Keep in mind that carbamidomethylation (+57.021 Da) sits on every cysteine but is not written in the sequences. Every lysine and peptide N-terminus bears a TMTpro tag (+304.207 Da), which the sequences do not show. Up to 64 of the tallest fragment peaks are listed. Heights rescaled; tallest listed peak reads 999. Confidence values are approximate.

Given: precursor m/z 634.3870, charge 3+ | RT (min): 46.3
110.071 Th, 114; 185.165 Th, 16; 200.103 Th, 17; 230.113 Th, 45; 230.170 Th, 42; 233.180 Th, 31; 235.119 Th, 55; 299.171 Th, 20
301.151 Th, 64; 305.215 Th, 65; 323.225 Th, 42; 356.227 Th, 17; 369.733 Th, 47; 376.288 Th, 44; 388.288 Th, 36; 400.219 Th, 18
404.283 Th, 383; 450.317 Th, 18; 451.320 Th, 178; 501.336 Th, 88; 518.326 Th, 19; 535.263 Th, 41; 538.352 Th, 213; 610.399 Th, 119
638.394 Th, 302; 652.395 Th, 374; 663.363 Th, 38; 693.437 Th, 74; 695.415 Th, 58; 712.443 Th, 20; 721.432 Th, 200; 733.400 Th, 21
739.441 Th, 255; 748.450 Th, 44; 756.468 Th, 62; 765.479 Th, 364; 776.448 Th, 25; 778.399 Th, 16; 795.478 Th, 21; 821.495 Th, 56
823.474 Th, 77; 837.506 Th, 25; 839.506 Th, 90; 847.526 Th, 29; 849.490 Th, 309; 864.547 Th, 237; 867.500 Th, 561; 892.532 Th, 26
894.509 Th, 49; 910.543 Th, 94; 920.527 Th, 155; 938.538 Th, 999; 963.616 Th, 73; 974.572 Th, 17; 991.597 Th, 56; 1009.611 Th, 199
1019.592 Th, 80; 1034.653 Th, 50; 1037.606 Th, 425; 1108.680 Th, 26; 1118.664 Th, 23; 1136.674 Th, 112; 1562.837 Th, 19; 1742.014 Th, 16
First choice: VPHTQAVVLNSK
Conf.: confident
Close rivals: none in contention
Modifications: only the fixed ones; Molecular formula: C73[13C]14H147N19[15N]4O23; Error: +0.0 ppm; Bonds covered: 11 of 11; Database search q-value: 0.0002; Source protein: Phosphatidylinositol 4-kinase beta (Pi4kb, O08561); Position in protein: 381-392; Protein's organism: Rattus norvegicus; Stretches of unproven order: none
Marked peaks: 110.071 is immonium H, 200.103 is int(QA), 230.113 is int(TQ), 235.119 is int(PH), 299.171 is int(QAV), 301.151 is int(TQA), 305.215 is intact tag, 376.288 is a1, 400.219 is int(TQAV), 404.283 is b1, 451.320 is y1, 501.336 is b2, 535.263 is int(PHTQA), 538.352 is y2, 610.399 is a3, 638.394 is b3, 652.395 is y3, 721.432 is b4-H2O, 739.441 is b4, 748.450 is y4-NH3, 765.479 is y4, 839.506 is a5, 847.526 is y5-NH3, 849.490 is b5-H2O, 864.547 is y5, 867.500 is b5, 910.543 is a6, 920.527 is b6-H2O, 938.538 is b6, 963.616 is y6, 1009.611 is a7, 1019.592 is b7-H2O, 1034.653 is y7, 1037.606 is b7, 1108.680 is a8, 1118.664 is b8-H2O, 1136.674 is b8

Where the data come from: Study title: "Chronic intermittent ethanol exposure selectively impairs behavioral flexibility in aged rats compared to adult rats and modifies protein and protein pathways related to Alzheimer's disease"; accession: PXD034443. Organism(s): Rattus norvegicus. Sample details: material: hippocampus; time: aged (70 weeks old at start); tmt mix: ethanol gavage and water gavage rats; fraction: 12. Proteins were digested with trypsin. Note that the instrument was Q Exactive HF.